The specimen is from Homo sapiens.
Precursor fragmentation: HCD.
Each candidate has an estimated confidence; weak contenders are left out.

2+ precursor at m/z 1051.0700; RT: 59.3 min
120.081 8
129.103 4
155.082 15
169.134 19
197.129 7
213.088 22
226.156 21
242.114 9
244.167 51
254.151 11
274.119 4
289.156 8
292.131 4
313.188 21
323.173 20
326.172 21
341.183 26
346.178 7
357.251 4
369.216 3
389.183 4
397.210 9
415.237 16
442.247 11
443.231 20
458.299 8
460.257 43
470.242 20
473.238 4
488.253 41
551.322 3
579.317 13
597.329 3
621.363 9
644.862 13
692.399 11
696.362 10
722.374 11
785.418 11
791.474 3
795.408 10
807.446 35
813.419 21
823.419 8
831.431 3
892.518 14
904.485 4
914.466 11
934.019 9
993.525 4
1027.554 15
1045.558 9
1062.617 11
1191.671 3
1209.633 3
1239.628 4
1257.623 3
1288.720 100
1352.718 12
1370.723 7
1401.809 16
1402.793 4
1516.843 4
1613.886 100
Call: FSGPVPDLPEGITVAYTIPK
Confidence in the match: 0.99
Monoisotopic mass: 2100.1143 Da | Intensity explained: 76% | Protein match: Ubiquitin-like modifier-activating enzyme 5 (UBA5, Q9GZZ9) | Location: 357-376 | Organism: Homo sapiens | Neutral mass: 2100.125 Da
Fragment assignments:
244.17 y2+
357.25 y3+
458.30 y4+
621.36 y5+
692.40 y6+
791.47 y7+
892.52 y8+
1062.62 y10+
1191.67 y11+
1288.72 y12+
644.86 y12++
1401.81 y13+
1516.84 y14+
1613.89 y15+
807.45 y15++
934.02 y18++
292.13 b3+
389.18 b4+
488.25 b5+
813.42 b8+
129.10 y1-H2O+
226.16 y2-H2O+
274.12 b3-H2O+
470.24 b5-H2O+
795.41 b8-H2O+
460.26 a5+
785.42 a8+
155.08 internal GP
169.13 internal PV-CO
197.13 internal PV
213.09 internal PD
242.11 internal SGP
254.15 internal GPV
326.17 internal PDL
341.18 internal SGPV
397.21 internal LPEG
597.33 internal PEGITV
120.08 immonium F